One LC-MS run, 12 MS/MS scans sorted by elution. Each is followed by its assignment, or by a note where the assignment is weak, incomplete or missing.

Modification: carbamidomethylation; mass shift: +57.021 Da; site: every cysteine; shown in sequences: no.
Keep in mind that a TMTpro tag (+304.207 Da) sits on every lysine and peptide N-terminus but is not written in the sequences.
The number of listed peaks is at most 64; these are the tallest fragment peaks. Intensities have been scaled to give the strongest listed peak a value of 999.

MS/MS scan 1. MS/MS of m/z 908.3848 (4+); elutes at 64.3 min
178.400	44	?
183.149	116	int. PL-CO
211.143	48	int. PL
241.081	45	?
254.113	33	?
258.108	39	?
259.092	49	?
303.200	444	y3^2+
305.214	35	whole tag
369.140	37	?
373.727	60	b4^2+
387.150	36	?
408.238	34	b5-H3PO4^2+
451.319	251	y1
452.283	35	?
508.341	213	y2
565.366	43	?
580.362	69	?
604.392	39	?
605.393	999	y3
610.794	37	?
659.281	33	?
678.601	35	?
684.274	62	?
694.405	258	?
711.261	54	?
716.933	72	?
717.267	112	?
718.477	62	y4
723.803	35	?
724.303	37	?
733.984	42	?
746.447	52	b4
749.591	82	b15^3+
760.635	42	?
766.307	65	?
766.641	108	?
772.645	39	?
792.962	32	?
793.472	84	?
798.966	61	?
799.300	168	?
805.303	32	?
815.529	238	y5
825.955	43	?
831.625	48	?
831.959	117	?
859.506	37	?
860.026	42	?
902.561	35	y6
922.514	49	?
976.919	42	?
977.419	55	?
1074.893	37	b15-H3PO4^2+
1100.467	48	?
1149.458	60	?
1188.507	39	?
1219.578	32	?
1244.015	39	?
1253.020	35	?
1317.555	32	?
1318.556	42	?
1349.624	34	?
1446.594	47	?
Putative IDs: {"GRLDS[Phospho]S[Phospho]EMDHS[Phospho]ENEDYTMSSPLPGK": 0.55, "GRLDS[Phospho]SEMDHS[Phospho]ENEDYTMS[Phospho]SPLPGK": 0.05, "GRLDS[Phospho]S[Phospho]EMDHSENEDYTMS[Phospho]SPLPGK": 0.05}
The doubt is over which residue is modified.
Precursor neutral mass: 3629.510 Da

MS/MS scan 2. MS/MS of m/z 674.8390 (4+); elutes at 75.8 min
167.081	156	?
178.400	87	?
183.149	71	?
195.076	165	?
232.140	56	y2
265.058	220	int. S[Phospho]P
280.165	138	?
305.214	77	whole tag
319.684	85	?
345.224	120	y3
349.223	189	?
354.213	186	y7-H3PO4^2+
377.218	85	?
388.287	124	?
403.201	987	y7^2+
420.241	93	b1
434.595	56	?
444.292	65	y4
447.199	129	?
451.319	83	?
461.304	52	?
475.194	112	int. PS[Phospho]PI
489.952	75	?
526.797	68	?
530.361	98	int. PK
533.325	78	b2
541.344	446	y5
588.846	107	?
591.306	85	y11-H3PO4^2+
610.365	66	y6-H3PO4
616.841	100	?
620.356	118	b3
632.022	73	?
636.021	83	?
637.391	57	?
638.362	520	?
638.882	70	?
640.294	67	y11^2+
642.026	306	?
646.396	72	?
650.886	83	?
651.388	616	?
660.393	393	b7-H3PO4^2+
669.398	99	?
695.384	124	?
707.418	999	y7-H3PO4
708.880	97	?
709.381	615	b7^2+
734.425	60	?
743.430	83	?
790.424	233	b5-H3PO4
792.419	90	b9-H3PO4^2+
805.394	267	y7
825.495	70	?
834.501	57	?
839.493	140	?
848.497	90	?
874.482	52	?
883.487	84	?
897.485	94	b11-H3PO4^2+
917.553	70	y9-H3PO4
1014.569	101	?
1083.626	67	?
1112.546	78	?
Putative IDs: {"DLSTS[Phospho]PKPS[Phospho]PIPS[Phospho]PVLGR": 0.85, "DLST[Phospho]SPKPS[Phospho]PIPS[Phospho]PVLGR": 0.15}
The doubt is over which residue is modified.
PTMs: phosphorylation on S5, phosphorylation on S9 and phosphorylation on S13
Theoretical neutral mass: 2695.3285 Da
Protein's organism: Homo sapiens
Precursor neutral mass: 2695.327 Da

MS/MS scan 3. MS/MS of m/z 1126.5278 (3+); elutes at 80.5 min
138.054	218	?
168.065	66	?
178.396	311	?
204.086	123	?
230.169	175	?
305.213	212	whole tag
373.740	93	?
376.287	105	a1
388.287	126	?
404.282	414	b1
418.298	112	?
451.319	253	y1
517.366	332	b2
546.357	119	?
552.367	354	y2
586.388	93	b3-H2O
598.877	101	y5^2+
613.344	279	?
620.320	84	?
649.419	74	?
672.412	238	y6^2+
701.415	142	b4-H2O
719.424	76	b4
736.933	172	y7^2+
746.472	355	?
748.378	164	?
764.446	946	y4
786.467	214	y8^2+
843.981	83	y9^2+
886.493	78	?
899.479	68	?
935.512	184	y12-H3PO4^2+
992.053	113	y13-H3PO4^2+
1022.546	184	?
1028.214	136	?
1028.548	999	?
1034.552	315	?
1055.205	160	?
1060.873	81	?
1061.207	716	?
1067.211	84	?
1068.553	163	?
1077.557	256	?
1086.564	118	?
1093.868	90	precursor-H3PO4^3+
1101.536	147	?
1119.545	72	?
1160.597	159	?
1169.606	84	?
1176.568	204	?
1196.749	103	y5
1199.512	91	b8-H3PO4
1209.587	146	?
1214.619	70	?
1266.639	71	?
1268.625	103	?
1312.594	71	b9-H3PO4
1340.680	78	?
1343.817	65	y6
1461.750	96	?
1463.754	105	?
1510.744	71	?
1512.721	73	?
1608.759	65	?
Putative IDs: {"VISDS[Phospho]ES[Phospho]DIGGS[Phospho]DVEFKPDTK": 0.70, "VIS[Phospho]DS[Phospho]ESDIGGS[Phospho]DVEFKPDTK": 0.15, "VIS[Phospho]DSES[Phospho]DIGGS[Phospho]DVEFKPDTK": 0.10}
The doubt is over which residue is modified.
Protein's organism: Homo sapiens
Precursor neutral mass: 3376.562 Da

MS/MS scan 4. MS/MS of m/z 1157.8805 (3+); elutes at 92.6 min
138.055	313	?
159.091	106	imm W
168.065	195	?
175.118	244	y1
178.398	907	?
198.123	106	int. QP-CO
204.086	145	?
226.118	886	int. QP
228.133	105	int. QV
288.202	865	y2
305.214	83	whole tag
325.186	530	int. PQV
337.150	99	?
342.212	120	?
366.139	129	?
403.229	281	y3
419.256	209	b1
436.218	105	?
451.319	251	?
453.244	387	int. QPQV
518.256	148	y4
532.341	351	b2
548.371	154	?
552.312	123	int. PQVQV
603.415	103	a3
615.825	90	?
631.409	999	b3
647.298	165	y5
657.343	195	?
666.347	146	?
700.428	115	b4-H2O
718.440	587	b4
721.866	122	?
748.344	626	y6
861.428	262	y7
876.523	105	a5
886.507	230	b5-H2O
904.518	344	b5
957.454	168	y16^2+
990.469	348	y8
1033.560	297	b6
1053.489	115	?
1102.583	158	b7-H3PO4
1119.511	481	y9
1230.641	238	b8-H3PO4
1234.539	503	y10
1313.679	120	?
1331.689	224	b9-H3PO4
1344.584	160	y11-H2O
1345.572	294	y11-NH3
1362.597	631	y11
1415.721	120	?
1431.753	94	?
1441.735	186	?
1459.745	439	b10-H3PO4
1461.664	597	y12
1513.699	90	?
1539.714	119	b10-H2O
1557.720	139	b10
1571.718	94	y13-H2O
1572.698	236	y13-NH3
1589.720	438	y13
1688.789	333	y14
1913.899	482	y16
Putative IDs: {"NLVSWES[Phospho]QTQPQVQVQDEEITEDDLR as its M+1 isotope": 0.98}
PTMs: phosphorylation on S7
Theoretical neutral mass: 3469.6211 Da
Protein's organism: Homo sapiens
Precursor neutral mass: 3470.620 Da (M+1 peak)

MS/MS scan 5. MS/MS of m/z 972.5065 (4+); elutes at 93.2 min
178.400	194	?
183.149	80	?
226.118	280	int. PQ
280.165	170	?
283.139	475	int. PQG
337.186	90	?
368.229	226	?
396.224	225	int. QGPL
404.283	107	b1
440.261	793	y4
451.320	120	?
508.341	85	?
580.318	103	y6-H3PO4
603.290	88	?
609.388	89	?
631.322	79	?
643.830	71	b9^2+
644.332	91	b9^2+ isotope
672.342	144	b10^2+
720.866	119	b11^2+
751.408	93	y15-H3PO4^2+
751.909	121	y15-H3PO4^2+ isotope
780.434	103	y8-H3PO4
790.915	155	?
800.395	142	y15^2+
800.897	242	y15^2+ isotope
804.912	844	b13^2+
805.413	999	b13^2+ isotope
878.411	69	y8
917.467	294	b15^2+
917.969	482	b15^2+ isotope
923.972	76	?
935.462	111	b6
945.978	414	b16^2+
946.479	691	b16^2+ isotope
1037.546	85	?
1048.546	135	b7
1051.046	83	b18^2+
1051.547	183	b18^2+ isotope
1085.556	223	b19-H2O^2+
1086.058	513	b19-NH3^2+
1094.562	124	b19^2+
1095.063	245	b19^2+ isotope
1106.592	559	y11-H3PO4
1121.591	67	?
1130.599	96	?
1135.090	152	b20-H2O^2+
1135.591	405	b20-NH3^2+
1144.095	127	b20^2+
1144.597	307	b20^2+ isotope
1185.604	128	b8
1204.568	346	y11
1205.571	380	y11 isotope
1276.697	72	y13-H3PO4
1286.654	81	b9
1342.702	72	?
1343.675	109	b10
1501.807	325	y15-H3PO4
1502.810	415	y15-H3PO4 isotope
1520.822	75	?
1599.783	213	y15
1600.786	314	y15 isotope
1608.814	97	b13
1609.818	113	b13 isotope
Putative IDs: {"VSGEEELHTGPPAPQGPLSVPQGLPTQSLAS[Phospho]PPAR as its M+1 isotope": 0.85}
PTMs: phosphorylation on S31
Theoretical neutral mass: 3884.9634 Da
Protein's organism: Homo sapiens
Precursor neutral mass: 3885.997 Da (M+1 peak)

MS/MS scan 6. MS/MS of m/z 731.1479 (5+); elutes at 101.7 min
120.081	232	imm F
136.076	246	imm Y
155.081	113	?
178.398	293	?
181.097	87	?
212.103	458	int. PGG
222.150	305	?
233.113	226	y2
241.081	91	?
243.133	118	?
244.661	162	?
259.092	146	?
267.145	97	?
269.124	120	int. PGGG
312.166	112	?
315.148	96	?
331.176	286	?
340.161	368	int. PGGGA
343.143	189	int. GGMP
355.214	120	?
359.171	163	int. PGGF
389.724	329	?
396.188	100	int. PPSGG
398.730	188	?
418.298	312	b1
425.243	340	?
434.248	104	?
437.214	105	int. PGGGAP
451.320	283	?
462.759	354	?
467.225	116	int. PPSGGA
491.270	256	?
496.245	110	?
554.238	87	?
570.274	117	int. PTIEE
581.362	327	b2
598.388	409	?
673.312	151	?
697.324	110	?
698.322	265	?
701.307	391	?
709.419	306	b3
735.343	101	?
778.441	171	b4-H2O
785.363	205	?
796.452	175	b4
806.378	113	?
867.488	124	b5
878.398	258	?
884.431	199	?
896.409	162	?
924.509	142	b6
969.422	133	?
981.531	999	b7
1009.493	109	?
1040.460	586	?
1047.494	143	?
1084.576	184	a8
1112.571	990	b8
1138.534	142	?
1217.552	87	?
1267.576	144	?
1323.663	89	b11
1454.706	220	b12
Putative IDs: {"LYQSAGGMPGGMPGGFPGGGAPPSGGASSGPTIEEVD as its M+1 isotope": 0.90}
PTMs: only the fixed ones
Theoretical neutral mass: 3649.6990 Da
Protein's organism: Homo sapiens
Precursor neutral mass: 3650.703 Da (M+1 peak)

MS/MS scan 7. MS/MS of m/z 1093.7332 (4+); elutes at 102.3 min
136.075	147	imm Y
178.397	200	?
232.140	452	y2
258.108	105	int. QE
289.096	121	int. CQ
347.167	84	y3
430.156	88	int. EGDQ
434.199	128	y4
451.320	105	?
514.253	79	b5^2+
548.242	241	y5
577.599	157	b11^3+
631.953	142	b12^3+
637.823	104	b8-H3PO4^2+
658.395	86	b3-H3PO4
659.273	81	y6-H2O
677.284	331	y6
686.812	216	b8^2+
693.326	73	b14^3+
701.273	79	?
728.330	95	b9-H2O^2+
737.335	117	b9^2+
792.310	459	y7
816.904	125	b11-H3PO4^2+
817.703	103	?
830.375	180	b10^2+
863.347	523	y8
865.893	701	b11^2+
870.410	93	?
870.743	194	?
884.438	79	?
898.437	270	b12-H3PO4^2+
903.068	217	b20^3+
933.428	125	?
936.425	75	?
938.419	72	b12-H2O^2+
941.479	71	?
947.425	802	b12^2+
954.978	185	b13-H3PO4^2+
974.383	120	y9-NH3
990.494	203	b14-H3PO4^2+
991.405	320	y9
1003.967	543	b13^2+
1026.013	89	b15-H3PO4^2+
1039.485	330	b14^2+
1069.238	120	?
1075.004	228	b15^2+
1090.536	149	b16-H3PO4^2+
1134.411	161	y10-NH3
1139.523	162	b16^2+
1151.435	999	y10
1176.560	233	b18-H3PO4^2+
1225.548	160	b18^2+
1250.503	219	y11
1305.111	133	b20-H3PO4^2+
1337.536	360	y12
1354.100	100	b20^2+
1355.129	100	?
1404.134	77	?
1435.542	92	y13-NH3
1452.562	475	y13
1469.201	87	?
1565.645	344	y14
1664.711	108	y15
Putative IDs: {"RNT[Phospho]RDETDTWAYIAAEGDQEVLDSVCQADENSDGR as its M+1 isotope": 0.90, "RNTRDET[Phospho]DTWAYIAAEGDQEVLDSVCQADENSDGR as its M+1 isotope": 0.05}
The doubt is over which residue is modified.
PTMs: phosphorylation on T3
Theoretical neutral mass: 4369.8991 Da
Protein's organism: Homo sapiens
Precursor neutral mass: 4370.904 Da (M+1 peak)

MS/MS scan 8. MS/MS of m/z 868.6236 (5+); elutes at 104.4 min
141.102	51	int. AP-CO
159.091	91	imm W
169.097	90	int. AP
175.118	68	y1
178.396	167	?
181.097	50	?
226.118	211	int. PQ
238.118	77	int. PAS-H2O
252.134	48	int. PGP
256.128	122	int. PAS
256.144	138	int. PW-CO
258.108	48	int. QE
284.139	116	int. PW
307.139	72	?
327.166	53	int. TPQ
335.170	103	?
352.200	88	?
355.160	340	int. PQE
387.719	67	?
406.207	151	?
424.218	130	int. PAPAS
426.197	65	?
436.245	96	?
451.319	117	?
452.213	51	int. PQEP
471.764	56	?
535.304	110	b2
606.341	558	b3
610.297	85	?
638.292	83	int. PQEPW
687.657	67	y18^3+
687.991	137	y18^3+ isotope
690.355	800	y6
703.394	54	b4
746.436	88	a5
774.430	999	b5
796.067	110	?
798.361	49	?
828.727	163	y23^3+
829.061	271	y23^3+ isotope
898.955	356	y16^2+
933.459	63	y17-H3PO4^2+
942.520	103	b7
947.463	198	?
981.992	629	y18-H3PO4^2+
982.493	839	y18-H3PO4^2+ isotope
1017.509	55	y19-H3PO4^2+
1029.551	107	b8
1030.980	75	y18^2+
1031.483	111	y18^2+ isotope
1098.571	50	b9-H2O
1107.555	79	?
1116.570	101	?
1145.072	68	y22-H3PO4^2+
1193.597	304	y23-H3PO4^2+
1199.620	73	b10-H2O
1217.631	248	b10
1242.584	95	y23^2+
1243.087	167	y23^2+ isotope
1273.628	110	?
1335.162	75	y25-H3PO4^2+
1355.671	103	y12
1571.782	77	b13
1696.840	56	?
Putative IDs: {"TEAPAPASSTPQEPWPGPTAPS[Phospho]PTSRPPWAVDPAFAER as its M+1 isotope": 0.90}
PTMs: phosphorylation on S22
Theoretical neutral mass: 4337.0755 Da
Protein's organism: Homo sapiens
Precursor neutral mass: 4338.082 Da (M+1 peak)

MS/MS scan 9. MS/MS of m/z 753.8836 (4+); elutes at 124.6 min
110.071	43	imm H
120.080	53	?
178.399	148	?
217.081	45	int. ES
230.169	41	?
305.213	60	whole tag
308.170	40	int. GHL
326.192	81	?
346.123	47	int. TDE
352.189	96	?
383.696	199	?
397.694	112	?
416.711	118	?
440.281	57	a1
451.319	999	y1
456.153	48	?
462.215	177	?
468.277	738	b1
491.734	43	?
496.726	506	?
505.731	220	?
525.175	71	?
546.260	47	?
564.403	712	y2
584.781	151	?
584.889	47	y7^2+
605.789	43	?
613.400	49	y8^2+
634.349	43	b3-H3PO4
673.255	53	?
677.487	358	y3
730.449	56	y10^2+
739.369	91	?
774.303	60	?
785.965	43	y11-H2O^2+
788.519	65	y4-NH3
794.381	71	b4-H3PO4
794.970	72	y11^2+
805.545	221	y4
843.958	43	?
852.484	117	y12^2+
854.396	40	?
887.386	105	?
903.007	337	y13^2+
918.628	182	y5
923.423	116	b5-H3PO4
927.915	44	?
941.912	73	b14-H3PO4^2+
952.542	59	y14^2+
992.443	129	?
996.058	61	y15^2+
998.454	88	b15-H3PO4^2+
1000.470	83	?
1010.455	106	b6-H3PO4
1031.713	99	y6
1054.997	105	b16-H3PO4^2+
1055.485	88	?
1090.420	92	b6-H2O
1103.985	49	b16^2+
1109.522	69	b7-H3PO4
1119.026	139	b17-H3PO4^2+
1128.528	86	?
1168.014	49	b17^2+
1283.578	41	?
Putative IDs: {"YPS[Phospho]CESVTDEYAGHLIQILK as its M+1 isotope": 0.99}
PTMs: phosphorylation on S3
Theoretical neutral mass: 3010.5008 Da
Protein's organism: Homo sapiens
Precursor neutral mass: 3011.505 Da (M+1 peak)

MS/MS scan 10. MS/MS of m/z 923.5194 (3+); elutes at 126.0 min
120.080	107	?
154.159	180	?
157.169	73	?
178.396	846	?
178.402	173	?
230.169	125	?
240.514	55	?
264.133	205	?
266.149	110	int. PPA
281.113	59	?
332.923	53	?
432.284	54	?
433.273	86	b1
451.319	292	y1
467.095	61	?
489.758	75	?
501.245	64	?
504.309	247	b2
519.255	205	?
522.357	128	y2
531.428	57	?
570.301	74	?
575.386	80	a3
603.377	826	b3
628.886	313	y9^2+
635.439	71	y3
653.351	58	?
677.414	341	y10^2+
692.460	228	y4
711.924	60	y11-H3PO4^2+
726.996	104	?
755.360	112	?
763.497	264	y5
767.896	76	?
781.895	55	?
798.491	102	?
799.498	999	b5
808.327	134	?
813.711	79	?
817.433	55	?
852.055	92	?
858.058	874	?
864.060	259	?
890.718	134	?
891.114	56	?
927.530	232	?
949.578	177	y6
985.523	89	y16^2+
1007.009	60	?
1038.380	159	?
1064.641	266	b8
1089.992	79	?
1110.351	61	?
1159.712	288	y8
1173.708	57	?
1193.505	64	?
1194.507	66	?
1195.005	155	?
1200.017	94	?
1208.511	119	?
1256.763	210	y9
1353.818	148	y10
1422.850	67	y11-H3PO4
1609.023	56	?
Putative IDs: {"QAVPVPPAPSS[Phospho]PPPLWAGLAK": 0.95, "QAVPVPPAPS[Phospho]SPPPLWAGLAK": 0.05}
The doubt is over which residue is modified.
PTMs: phosphorylation on S11
Theoretical neutral mass: 2767.5323 Da
Protein's organism: Homo sapiens
Precursor neutral mass: 2767.536 Da

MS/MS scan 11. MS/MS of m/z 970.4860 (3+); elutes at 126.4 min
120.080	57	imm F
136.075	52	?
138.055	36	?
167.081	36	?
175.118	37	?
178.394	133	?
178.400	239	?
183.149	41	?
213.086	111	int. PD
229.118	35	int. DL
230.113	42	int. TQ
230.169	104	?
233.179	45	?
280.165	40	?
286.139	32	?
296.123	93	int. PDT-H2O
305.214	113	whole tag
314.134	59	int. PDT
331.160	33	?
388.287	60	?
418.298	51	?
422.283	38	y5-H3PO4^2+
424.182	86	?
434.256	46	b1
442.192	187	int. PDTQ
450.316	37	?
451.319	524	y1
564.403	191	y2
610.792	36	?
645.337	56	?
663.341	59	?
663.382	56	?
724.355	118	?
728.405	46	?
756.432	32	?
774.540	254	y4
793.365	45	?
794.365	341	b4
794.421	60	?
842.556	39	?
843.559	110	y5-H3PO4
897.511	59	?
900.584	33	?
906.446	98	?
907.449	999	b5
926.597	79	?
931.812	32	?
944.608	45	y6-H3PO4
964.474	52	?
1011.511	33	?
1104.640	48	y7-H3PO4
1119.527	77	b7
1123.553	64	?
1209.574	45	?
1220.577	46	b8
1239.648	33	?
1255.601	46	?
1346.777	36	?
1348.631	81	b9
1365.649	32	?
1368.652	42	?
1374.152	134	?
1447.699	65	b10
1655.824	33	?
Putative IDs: {"EMNDLPDTQVFICTS[Phospho]PLLK": 0.90}
PTMs: phosphorylation on S15
Theoretical neutral mass: 2908.4613 Da
Protein's organism: Homo sapiens
Precursor neutral mass: 2908.436 Da

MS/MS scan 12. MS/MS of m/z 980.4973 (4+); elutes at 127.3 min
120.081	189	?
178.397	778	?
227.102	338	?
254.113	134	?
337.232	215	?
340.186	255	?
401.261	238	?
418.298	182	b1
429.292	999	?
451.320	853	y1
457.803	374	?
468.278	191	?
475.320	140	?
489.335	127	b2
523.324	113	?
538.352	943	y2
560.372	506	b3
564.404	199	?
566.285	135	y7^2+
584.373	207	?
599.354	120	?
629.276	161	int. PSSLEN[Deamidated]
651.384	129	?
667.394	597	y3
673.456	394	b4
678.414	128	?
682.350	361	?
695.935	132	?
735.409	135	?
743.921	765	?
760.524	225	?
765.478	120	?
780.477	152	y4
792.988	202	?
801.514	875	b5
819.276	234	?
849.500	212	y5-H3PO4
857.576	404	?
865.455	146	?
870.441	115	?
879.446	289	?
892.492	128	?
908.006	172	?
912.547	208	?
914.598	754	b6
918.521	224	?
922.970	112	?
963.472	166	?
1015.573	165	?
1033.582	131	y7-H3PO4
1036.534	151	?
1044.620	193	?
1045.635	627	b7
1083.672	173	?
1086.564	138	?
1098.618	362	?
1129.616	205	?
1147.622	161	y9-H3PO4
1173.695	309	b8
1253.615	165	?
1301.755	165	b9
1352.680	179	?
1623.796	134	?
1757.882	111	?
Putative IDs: {"LAALQLMQQNASQLETPSSLEN[Deamidated]GGPSS[Phospho]LESK as its M+1 isotope": 0.85}
PTMs: deamidation on N22 and phosphorylation on S27
Theoretical neutral mass: 3916.9626 Da
Protein's organism: Homo sapiens
Precursor neutral mass: 3917.960 Da (M+1 peak)

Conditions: The biological material was derived from Homo sapiens. Sample conditions: extract: phosphopeptide enrichment (Fe-NTA). Digestion: trypsin. The measurements used Orbitrap Fusion Lumos as the mass spectrometer and HCD for fragmentation.